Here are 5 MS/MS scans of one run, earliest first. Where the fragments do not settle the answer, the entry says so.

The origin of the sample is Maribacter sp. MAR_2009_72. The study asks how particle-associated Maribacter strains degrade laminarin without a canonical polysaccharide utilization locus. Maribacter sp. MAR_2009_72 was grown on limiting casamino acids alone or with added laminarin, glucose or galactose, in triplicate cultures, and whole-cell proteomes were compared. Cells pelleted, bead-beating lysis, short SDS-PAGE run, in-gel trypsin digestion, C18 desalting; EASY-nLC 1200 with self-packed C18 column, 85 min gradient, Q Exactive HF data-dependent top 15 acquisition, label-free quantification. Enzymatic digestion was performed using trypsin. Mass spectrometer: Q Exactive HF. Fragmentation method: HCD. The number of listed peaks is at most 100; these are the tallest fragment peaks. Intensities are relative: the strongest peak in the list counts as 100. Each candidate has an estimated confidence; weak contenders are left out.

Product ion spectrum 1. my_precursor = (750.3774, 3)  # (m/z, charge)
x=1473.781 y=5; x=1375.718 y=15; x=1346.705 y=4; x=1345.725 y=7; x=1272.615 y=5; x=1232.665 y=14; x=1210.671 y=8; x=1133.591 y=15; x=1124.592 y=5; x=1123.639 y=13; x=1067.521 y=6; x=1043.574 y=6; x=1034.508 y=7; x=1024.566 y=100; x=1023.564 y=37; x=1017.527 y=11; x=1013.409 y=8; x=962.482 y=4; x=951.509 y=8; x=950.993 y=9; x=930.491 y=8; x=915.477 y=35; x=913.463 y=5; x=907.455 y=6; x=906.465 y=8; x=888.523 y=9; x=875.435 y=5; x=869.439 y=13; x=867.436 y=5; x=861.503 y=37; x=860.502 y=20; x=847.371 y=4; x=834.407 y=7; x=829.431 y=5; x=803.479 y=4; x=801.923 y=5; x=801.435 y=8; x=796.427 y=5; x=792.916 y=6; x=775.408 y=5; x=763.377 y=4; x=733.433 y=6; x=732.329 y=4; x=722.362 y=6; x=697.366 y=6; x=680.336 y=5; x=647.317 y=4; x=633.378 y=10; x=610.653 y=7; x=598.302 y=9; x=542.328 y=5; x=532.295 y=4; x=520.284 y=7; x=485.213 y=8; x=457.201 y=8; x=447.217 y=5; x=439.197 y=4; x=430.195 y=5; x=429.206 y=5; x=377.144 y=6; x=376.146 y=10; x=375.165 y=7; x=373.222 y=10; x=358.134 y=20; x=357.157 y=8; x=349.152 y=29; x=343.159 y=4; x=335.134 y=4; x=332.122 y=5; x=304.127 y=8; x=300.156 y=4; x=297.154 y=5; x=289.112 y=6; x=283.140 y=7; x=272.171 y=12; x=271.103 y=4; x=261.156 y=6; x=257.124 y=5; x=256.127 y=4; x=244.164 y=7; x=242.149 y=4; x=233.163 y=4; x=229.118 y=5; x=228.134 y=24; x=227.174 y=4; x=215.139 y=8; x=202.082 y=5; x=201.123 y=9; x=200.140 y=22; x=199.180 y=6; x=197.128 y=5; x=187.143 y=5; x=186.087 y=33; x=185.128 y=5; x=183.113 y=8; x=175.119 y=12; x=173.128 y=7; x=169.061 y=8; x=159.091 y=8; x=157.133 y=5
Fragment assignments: 532.295 y4, 647.317 y5 +D, 775.408 y6 +K, 906.465 y7 +M, 1034.508 y8 +Q, 1133.591 y9 +V, 1232.665 y10 +V, 1345.725 y11 +L, 1473.781 y12 +Q, 801.435 y13^2 +Q, 915.477 y15^2 +PM, 950.993 y16^2 +A, 186.087 b2 +AN, 349.152 b3 +Y, 801.923 b14^2, 169.061 b2-17, 332.122 b3-17, 792.916 b14-18^2, 357.157 int(PMQ), 485.213 int(PMQQ), 598.302 int(PMQQL), 697.366 int(PMQQLV)
ID: ANYAPMQQLVVQMKDE(me)LEK, probability 45% or ANYAPMQQLVVQMKDELE(me)K, probability 45%
Precursor neutral mass: 2248.110 Da

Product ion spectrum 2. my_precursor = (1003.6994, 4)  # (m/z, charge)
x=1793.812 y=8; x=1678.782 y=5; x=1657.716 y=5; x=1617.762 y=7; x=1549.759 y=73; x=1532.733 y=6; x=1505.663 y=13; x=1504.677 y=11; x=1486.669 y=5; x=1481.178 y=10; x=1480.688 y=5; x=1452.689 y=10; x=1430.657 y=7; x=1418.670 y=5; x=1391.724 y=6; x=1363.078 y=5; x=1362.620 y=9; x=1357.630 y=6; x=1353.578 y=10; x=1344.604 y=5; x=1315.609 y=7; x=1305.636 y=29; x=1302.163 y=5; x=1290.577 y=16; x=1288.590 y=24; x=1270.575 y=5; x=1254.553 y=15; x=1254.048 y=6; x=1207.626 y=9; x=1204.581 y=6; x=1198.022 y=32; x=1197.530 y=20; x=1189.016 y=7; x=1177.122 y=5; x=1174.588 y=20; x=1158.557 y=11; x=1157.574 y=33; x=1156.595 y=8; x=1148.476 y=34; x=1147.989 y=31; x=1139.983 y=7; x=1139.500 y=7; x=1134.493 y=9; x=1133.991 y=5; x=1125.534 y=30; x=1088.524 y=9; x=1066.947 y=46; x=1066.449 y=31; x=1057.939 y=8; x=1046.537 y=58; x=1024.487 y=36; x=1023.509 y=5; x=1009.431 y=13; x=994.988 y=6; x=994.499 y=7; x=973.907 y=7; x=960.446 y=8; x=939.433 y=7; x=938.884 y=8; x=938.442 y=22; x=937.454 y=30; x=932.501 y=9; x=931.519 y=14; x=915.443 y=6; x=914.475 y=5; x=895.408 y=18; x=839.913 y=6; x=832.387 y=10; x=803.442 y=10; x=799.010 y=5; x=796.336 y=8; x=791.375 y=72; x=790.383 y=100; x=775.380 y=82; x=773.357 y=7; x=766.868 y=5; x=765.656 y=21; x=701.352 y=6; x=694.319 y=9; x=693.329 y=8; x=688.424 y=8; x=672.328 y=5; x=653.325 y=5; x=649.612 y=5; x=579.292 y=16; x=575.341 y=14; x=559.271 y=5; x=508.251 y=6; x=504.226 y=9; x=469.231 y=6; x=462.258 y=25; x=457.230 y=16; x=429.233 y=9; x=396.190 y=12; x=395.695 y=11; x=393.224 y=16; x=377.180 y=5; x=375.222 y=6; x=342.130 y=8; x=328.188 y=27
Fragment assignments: 393.224 y3 +FAR, 508.251 y4 +D, 579.292 y5 +A, 693.329 y6 +N, 790.383 y7 +P, 395.695 y7^2, 937.454 y8 +F, 469.231 y8^2, 1024.487 y9 +S, 1125.534 y10 +T, 1288.590 y11 +Y, 1504.677 y13 +SE, 1617.762 y14 +I, 1134.493 y29^3, 796.336 b7, 895.408 b8 +V, 1023.509 b9 +K, 1315.609 b11 +EY, 1430.657 b12 +D, 973.907 b17^2, 649.612 b17^3, 1009.431 b18^2 +A, 1066.449 b19^2 +N, 1147.989 b20^2 +Y, 765.656 b20^3, 1197.530 b21^2 +V, 1254.048 b22^2 +I, 773.357 y7-17, 504.226 y9-17^2, 1270.575 y11-18, 1486.669 y13-18, 1057.939 b19-17^2, 1189.016 b21-17^2, 1353.578 b24-17^2, 377.180 int(NYV), 429.233 int(VISE), 1066.947 b19^2 isotope, 1198.022 b21^2 isotope, 1254.553 b22^2 isotope
ID: AANSEHWVKEYDSDENAANYVISEYTSFPNADFAR with an M+1 precursor, probability 50% or AANSEHWVKEYDSDENAAN(deam)YVISEYTSFPNADFAR, probability 40% or AANSEHWVKEYDSDEN(deam)AANYVISEYTSFPNADFAR, probability 5%
Precursor neutral mass: 4010.768 Da (M+1 peak)

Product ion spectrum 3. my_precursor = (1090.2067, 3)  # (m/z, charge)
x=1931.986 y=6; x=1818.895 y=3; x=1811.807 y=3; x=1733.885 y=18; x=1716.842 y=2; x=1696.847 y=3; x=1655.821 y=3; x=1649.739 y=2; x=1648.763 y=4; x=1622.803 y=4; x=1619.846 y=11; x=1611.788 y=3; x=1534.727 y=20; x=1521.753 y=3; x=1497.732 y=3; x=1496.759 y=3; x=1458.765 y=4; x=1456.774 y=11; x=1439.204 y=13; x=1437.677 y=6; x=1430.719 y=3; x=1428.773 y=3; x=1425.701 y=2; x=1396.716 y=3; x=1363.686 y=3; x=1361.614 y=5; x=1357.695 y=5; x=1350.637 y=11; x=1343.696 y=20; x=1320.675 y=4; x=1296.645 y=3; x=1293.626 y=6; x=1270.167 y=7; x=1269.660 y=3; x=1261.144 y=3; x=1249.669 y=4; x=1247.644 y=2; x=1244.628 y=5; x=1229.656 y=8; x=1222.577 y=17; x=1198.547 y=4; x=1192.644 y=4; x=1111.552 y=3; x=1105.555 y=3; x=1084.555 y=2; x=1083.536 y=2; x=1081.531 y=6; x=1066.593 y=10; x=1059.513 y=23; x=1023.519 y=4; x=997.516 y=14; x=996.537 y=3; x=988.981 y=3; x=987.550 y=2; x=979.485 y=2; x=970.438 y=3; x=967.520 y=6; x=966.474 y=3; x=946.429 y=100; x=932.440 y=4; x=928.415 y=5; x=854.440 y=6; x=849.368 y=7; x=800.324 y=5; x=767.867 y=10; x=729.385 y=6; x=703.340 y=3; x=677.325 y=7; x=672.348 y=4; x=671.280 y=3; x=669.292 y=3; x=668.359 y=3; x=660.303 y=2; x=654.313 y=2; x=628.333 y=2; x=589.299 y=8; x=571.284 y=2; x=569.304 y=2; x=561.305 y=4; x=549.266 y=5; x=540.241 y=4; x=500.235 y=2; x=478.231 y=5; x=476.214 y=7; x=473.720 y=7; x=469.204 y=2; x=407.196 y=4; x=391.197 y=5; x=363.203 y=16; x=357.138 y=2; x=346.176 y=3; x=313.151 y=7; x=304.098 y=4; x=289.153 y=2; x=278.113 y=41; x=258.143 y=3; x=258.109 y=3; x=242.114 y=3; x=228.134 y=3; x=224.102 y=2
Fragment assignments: 407.196 y3 +MEK, 478.231 y4 +A, 549.266 y5 +A, 677.325 y6 +Q, 849.368 y8 +GD, 946.429 y9 +P, 473.720 y9^2, 1059.513 y10 +L, 1222.577 y11 +Y, 1293.626 y12 +A, 1350.637 y13 +G, 1437.677 y14 +S, 1534.727 y15 +P, 767.867 y15^2, 1648.763 y16 +N, 1811.807 y17 +Y, 1261.144 y23^2, 1439.204 y27^2, 278.113 b3 +GYG, 391.197 b4 +L, 1244.628 b12, 1357.695 b13 +L, 1456.774 b14 +V, 1619.846 b15 +Y, 1733.885 b16 +N, 1023.519 b20^2, 258.143 y2-18, 660.303 y6-17, 928.415 y9-18, 1716.842 b16-17, 979.485 b19-17^2, 363.203 a4, 224.102 int(PGS-18), 242.114 int(PGS), 313.151 int(PSGA), 357.138 int(PGSD), 469.204 int(PGDQA), 476.214 int(PSGAY), 540.241 int(PGDQAA), 589.299 int(PSGAYL)
ID: GYGLPGSDLRLDLVYNPSGAYLPGDQAAMEK with an M+1 precursor, probability 99%
Modifications: none; Elemental formula: C145H223N37O47S; Backbone bonds with an ion: 19 of 30; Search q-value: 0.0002; Precursor neutral mass: 3267.598 Da (M+1 peak)

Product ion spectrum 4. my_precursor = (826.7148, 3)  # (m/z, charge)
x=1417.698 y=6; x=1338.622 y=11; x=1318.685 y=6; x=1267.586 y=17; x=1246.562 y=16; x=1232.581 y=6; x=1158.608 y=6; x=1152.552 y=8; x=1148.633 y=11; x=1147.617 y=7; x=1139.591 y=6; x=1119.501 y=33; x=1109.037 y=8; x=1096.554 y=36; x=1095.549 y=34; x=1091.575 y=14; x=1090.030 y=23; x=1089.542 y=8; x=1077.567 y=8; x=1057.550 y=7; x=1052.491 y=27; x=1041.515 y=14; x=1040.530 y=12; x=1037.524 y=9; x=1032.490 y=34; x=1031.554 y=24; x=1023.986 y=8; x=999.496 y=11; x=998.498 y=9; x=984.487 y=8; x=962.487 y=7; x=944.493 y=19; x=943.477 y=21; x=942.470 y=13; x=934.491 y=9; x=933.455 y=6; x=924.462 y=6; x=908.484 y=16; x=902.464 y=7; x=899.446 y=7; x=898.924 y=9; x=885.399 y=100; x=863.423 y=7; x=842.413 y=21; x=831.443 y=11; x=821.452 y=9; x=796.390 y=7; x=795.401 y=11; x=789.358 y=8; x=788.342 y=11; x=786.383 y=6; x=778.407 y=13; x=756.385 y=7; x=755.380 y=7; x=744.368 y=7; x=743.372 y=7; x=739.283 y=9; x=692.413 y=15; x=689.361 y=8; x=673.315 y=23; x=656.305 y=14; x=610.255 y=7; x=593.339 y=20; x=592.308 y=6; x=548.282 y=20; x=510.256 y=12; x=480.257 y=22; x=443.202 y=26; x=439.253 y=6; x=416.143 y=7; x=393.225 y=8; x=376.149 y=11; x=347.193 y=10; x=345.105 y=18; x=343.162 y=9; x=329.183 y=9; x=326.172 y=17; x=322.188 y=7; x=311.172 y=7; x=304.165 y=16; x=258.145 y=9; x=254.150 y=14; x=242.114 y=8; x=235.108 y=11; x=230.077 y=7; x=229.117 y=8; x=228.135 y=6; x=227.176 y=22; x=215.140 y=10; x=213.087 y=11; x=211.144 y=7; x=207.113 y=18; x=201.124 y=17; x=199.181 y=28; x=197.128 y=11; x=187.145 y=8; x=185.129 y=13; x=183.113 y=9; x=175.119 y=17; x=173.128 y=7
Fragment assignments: 347.193 y3 +AEK, 510.256 y4 +Y, 673.315 y5 +Y, 788.342 y6 +D, 885.399 y7 +P, 443.202 y7^2, 1119.501 y9 +SF, 1232.581 y10 +L, 227.176 b2 +LI, 902.464 b8, 1246.562 b12, 258.145 y2-18, 329.183 y3-18, 199.181 a2, 230.077 int(N(deam)GG), 343.162 int(LND), 345.105 int(N(deam)GGD), 376.149 int(PDY), 610.255 int(PDYYA)
ID: LILNDFDAN(deam)GGDLSFPDYYAEK, probability 85%
Modifications: deamidation on N9; Elemental formula: C113H160N24O39; Precursor mass error: -2.0 ppm; Backbone bonds with an ion: 9 of 21; Precursor neutral mass: 2477.123 Da

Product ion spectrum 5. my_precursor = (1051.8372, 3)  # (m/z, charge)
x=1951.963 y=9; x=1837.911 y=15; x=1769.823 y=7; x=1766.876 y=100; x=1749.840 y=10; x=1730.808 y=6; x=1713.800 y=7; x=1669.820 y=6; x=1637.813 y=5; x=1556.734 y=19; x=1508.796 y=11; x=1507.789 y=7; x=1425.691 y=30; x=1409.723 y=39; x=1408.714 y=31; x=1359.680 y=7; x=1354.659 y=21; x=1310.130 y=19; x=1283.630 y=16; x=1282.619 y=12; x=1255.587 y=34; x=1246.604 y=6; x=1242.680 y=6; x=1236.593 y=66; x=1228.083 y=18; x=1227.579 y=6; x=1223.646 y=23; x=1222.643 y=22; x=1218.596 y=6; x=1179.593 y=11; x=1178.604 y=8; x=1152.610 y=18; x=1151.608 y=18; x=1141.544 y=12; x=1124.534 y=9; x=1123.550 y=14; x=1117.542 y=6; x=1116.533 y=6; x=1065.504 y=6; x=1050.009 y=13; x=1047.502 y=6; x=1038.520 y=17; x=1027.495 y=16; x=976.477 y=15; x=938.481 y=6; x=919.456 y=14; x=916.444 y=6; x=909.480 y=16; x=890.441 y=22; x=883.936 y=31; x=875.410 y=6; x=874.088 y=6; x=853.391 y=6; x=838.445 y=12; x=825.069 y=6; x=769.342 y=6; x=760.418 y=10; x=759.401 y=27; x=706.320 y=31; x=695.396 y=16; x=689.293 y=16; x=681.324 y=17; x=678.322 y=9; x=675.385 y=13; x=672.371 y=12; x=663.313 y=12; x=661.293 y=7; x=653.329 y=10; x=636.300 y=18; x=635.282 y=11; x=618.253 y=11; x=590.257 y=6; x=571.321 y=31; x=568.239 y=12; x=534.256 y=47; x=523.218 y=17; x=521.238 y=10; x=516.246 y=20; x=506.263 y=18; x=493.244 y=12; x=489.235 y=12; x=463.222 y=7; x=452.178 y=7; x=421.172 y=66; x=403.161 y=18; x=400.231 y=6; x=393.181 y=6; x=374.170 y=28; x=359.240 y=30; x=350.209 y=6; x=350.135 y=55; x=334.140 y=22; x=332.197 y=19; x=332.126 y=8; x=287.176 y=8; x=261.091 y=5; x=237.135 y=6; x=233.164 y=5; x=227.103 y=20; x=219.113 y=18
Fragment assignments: 359.240 y3 +AIR, 571.321 y5 +PD, 672.371 y6 +T, 759.401 y7 +S, 890.441 y8 +M, 1027.495 y9 +H, 1141.544 y10 +N, 1255.587 y11 +N, 1354.659 y12 +V, 1425.691 y13 +A, 1556.734 y14 +M, 1669.820 y15 +L, 1766.876 y16 +P, 883.936 y16^2, 1837.911 y17 +A, 919.456 y17^2, 1951.963 y18 +N, 976.477 y18^2, 1050.009 y19^2 +F, 1123.550 y20^2 +F, 1236.593 y22^2 +PE, 1310.130 y23^2 +F, 350.135 b3 +SDF, 421.172 b4 +A, 534.256 b5 +L, 681.324 b6 +F, 1749.840 y16-17, 1227.579 y22-18^2, 1228.083 y22-17^2, 332.126 b3-18, 403.161 b4-18, 516.246 b5-18, 663.313 b6-18, 506.263 a5, 653.329 a6, 219.113 int(FA), 227.103 int(PE), 332.197 int(FAL), 334.140 int(DFA), 374.170 int(FPE), 521.238 int(FPEF), 635.282 int(PEFFN), 706.320 int(PEFFNA)
ID: SDFALFPEFFNAPLMAVNNHMSTPDAIR with an M+1 precursor, probability 99%
Modifications: none; Elemental formula: C143H210N36O41S2; Backbone bonds with an ion: 21 of 27; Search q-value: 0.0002; Precursor neutral mass: 3152.490 Da (M+1 peak)